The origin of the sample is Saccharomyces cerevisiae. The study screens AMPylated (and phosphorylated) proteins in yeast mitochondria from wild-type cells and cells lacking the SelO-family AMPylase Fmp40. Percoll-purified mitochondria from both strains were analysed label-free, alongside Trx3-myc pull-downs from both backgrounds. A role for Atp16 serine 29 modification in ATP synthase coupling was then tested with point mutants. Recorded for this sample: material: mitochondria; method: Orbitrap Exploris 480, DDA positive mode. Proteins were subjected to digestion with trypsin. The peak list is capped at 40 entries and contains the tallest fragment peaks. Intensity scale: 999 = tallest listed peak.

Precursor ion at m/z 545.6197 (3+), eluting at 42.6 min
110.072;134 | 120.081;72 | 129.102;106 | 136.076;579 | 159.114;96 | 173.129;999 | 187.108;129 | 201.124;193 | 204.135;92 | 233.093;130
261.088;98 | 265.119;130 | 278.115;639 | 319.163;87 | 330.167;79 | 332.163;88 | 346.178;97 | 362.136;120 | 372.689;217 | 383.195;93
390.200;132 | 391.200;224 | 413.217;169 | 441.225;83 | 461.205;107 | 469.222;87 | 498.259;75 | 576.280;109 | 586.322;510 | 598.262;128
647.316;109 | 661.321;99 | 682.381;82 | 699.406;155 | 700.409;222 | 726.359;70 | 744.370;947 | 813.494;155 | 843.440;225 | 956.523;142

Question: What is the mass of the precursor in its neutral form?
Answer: Take the m/z, subtract 1.00728, multiply what remains by 3, and you get 1633.837 Da.

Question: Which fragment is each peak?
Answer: 173.129 -> a2; 744.370 -> y6; 136.076 -> immonium Y; 843.440 -> y7; 372.689 -> y6^2; 201.124 -> b2; 413.217 -> y3; 956.523 -> y8; 110.072 -> immonium H; 187.108 -> int SV; 598.262 -> int PAYHE; 647.316 -> y5; 576.280 -> y4; 129.102 -> y1-18; 661.321 -> b6-18; 159.114 -> int SV-28; 332.163 -> int PAY; 469.222 -> int PAYH; 330.167 -> b3; 726.359 -> y6-18

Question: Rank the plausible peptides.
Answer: SIEYSVIVPAYHEK
Probability correct: 0.99
Runners-up: none